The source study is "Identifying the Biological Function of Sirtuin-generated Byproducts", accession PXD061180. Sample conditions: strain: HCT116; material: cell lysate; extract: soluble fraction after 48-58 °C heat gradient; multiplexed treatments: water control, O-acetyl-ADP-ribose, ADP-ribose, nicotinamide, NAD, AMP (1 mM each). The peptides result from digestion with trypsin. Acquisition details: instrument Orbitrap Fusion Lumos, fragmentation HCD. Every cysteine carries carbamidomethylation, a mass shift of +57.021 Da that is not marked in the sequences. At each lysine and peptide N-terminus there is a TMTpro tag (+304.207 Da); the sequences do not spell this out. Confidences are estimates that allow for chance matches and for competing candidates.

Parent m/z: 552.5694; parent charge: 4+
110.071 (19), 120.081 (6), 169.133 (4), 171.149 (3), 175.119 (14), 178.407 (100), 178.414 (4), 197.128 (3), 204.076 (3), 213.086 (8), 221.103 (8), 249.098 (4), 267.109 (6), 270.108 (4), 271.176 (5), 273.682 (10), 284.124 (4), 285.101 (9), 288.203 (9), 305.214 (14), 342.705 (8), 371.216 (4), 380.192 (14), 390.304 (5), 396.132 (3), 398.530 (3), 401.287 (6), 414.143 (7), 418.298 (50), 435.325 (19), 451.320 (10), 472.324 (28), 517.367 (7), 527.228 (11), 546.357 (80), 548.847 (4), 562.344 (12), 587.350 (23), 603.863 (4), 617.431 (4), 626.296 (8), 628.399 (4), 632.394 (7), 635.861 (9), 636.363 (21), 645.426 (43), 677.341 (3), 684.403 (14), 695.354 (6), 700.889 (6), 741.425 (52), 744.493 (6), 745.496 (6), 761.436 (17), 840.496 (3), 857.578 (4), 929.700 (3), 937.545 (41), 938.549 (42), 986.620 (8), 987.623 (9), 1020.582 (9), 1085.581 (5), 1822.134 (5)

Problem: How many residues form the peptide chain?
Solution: The peptide is 17 residues long.

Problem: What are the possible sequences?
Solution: LQVVLEHM[+15.9949]PVGPDAILR (0.99)

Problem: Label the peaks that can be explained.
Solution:
b2	546.357
y7	741.425
b1	418.298
b3	645.426
y9 M+1	938.549
y9	937.545
y4	472.324
y5	587.350
imm. H	110.071
whole tag	305.214
y1	175.119
y6	684.403
int. LEH	380.192
b7 2+	562.344
int. LEHM[+15.9949]	527.228
b8 2+	635.861
int. HM[+15.9949]	285.101
b6 M+1	987.623
y2	288.203
y10-CH4SO	1020.582
y6 2+	342.705
int. PD	213.086
b6	986.620
int. EHM[+15.9949]	414.143
int. EH	267.109
b4	744.493
y3	401.287
a1	390.304
y2-NH3	271.176
a3	617.431
b5	857.578
int. GPD	270.108
int. PDA	284.124
y7 2+	371.216
b3-NH3	628.399
int. EH-H2O	249.098
int. PV-CO	169.133
int. EHM[+15.9949]-H2O	396.132
int. PV	197.128
y8	840.496

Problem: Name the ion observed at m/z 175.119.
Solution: m/z 175.119 is labelled y1, which refers to the last residue (R), charge 1+.

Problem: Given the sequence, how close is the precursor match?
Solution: Since the calculated m/z is 552.5690, the error works out to +0.7 ppm.